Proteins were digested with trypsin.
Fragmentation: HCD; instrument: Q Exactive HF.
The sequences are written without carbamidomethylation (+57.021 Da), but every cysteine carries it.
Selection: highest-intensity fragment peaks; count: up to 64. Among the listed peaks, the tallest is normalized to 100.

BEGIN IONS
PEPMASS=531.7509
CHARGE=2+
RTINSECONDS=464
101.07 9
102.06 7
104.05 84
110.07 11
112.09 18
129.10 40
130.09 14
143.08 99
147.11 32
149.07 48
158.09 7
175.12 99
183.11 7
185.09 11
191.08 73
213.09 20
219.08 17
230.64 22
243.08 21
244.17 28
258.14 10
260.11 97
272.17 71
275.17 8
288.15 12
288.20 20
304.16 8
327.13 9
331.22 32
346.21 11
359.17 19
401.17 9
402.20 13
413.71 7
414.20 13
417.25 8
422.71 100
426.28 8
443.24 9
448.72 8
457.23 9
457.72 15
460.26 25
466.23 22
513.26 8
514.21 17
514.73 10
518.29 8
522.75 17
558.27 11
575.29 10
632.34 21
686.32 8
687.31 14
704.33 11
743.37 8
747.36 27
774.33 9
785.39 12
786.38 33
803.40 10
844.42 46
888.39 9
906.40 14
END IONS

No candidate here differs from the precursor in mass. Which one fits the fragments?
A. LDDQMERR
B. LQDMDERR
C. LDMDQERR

The answer is LQDMDERR, option B.

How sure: high, 85%
Fragment annotation: 101.07 = imm. Q; 102.06 = imm. E; 104.05 = imm. M; 112.09 = imm. R-NH3; 158.09 = y1-NH3; 175.12 = y1; 288.15 = y4++; 331.22 = y2; 443.24 = y3-NH3; 460.26 = y3; 522.75 = p-H2O++; 558.27 = y4-NH3; 575.29 = y4; 888.39 = b7